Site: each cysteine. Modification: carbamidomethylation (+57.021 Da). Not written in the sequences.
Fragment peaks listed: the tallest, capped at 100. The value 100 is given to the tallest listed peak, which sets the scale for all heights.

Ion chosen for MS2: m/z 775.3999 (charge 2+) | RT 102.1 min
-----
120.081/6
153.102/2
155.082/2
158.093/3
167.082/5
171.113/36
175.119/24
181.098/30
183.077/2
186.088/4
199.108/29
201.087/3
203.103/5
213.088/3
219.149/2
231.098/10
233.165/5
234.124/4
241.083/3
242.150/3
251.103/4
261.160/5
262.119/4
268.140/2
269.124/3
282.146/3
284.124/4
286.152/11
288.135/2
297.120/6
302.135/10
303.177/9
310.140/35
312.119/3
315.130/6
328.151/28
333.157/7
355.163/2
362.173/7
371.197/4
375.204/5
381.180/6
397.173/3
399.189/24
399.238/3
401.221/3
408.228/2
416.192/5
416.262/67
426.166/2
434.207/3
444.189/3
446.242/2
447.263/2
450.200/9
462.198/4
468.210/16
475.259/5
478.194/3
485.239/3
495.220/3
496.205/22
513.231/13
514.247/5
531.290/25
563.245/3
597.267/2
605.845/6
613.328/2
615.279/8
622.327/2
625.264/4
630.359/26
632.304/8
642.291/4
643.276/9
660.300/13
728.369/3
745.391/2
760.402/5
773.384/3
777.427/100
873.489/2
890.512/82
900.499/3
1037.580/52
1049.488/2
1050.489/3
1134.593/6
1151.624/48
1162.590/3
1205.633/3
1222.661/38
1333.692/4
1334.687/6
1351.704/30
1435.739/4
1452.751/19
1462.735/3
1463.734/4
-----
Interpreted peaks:
  175.119 y1
  303.177 y2
  416.262 y3
  531.290 y4
  630.359 y5
  777.427 y6
  890.512 y7
  1037.580 y8
  1151.624 y9
  1222.661 y10
  1351.704 y11
  1452.751 y12
  199.108 b2
  328.151 b3
  399.189 b4
  513.231 b5
  660.300 b6
  773.384 b7
  158.093 y1-17
  286.152 y2-17
  399.238 y3-17
  613.328 y5-17
  760.402 y6-17
  873.489 y7-17
  1134.593 y9-17
  1205.633 y10-17
  1333.692 y11-18
  1334.687 y11-17
  181.098 b2-18
  310.140 b3-18
  381.180 b4-18
  495.220 b5-18
  496.205 b5-17
  642.291 b6-18
  643.276 b6-17
  171.113 a2
  485.239 a5
  632.304 a6
  745.391 a7
  183.077 internal EA-18
  186.088 internal AN
  201.087 internal EA
  203.103 internal TE-28
  213.088 internal TE-18
  231.098 internal TE
  233.165 internal FI-28
  234.124 internal NF-28
  242.150 internal IQ
  261.160 internal FI
  262.119 internal NF
  284.124 internal TEA-18
  297.120 internal EAN-18
  302.135 internal TEA
  315.130 internal EAN
  333.157 internal ANF
  362.173 internal FVD
  375.204 internal NFI
  408.228 internal FIF
  446.242 internal ANFI
  462.198 internal EANF
  475.259 internal IFVD
  120.081 immonium F
Best match: PTEANFIFVDIQR [probable, 90%]
Mods: none
Calculated monoisotopic mass: 1548.7936 Da
Bond coverage: 12 of 12
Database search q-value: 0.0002
Residues whose order the peaks leave open: none

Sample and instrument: The sample originates from Moorella thermoacetica ATCC 39073. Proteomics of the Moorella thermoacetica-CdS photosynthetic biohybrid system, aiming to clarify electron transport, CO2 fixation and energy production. Recorded for this sample: strain: ATCC 39073. The digest was prepared with trypsin. The instrument in this experiment was Orbitrap Fusion Lumos; ions were fragmented by HCD.